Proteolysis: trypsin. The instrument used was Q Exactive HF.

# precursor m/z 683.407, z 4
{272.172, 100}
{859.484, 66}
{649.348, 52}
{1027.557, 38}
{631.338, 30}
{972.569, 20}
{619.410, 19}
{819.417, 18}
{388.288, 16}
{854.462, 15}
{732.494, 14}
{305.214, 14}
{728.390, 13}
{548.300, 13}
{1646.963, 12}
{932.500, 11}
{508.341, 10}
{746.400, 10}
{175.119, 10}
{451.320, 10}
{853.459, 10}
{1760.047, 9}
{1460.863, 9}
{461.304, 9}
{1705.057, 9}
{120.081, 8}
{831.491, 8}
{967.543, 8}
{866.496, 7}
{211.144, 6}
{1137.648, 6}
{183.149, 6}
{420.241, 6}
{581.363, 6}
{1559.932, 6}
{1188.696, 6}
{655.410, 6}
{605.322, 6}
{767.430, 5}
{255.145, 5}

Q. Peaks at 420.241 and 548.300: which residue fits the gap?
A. Between the peaks lies a gap of 128.059, matching glutamine (Q), for which the residue mass is 128.059.

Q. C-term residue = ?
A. Residue: arginine (R).

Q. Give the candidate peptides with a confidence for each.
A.
1) [TMTpro]-DQTPLILSVK[TMTpro]PSFLVPDPR 0.99

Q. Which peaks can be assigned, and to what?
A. 272.172 (y(2)), 859.484 (b(5)), 649.348 (b(3)), 1027.557 (y(9)), 631.338 (b(3)-H2O), 972.569 (b(6)), 619.410 (SVK[TMTpro] internal), 732.494 (LSVK[TMTpro] internal), 305.214 (tag ion), 728.390 (b(4)-H2O), 548.300 (b(2)), 746.400 (b(4)), 175.119 (y(1)), 120.081 (imm. F), 831.491 (a(5)), 211.144 (PL internal), 183.149 (PL-CO internal), 420.241 (b(1)), 255.145 (y(2)-NH3)

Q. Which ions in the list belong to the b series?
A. b1, b2, b3, b4, b5 and b6.

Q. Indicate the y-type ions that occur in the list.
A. y1, y2 and y9.